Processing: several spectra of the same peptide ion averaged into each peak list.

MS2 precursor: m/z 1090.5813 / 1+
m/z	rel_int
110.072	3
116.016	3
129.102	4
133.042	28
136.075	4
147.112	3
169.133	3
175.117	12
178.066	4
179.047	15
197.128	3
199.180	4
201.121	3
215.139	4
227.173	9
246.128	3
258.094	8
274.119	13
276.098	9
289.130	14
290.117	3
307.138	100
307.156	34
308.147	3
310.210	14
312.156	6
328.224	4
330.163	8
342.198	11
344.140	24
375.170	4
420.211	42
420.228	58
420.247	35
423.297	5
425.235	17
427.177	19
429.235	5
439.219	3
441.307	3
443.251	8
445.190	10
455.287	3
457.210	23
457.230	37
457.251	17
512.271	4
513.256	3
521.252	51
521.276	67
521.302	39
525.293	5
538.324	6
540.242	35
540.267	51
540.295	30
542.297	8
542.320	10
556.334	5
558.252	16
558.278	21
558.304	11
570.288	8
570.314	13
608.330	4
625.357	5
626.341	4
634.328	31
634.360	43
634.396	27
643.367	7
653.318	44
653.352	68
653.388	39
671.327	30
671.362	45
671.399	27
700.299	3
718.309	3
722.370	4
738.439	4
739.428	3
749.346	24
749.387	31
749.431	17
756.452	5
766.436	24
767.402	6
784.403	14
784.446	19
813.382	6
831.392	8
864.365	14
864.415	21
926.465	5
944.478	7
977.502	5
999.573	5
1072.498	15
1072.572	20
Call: ILDDLTLC[Carbamidomethyl]K
P(correct): 0.99
Monoisotopic mass: 1089.5740 Da
Matched intensity: 38%
Cleavages seen: 8 of 8
Order not shown by the fragments: none
Assignments: b6-H2O at 653.352 | y4 at 521.276 | y3 at 420.228 | b6 at 671.362 | y5 at 634.360 | b4 at 457.230 | y6 at 749.387 | immonium C(cam) at 133.042 | int. LDD at 344.140 | b7-H2O at 766.436 | y7 at 864.415 | p-H2O at 1072.572 | b7 at 784.446 | int. LTL-H2O at 310.210 | y2-H2O at 289.130 | b5 at 570.314 | int. DDLT at 445.190 | a5 at 542.320 | b2 at 227.173 | int. DLTL at 443.251 | int. DLT at 330.163 | b8 at 944.478 | a6 at 643.367 | int. DLT-H2O at 312.156 | b8-H2O at 926.465 | a4 at 429.235 | a7 at 756.452 | y8 at 977.502 | y1-H2O at 129.102 | int. TLC[Carbamidomethyl] at 375.170 | a2 at 199.180 | int. LTL at 328.224 | b4-H2O at 439.219 | y1 at 147.112

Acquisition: In terms of species, the sample is from Homo sapiens. Tandem mass spectra were obtained by HCD.